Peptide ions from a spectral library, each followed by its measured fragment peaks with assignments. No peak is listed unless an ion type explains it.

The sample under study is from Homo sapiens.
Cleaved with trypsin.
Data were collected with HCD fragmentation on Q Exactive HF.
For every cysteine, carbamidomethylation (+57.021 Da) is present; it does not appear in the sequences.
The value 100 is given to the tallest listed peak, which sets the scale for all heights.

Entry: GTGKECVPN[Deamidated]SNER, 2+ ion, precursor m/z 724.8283
• 131.081:1 a2
• 159.075:2 b2
• 175.118:9 y1
• 186.124:21 internal GK
• 287.171:2 internal TGK
• 290.080:3 internal EC
• 304.161:6 y2
• 315.163:2 internal GKE
• 326.182:9 b4-H2O
• 344.192:7 b4
• 389.150:2 internal ECV
• 445.237:3 a5
• 455.223:8 b5-H2O
• 473.234:15 b5
• 505.236:41 y4
• 615.255:2 b6-H2O
• 617.280:7 y10 2+
• 620.265:14 y5
• 633.266:6 b6
• 645.787:9 y11 2+
• 696.310:4 y12 2+
• 699.300:4 y6-H2O
• 700.296:5 y6-NH3
• 704.335:8 a7
• 714.321:8 b7-H2O
• 715.824:11 parent-H2O 2+
• 717.316:100 y6
• 732.334:25 b7
• 816.382:10 y7
• 944.408:3 b9
• 959.396:2 y8-NH3
• 976.415:28 y8
• 1087.450:3 y9-H2O
• 1105.461:33 y9
• 1290.583:3 y11
Certainty: 0.98

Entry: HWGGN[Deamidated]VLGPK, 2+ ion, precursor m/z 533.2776
• 129.102:100 y1-H2O
• 130.087:37 y1-NH3
• 147.113:70 y1
• 159.091:17 immonium W
• 226.155:10 y2-H2O
• 244.165:45 y2
• 296.150:66 a2
• 301.186:57 y3
• 324.145:63 b2
• 414.274:19 y4
• 513.340:14 y5
• 742.409:93 y8
• 928.490:69 y9
Certainty: 0.95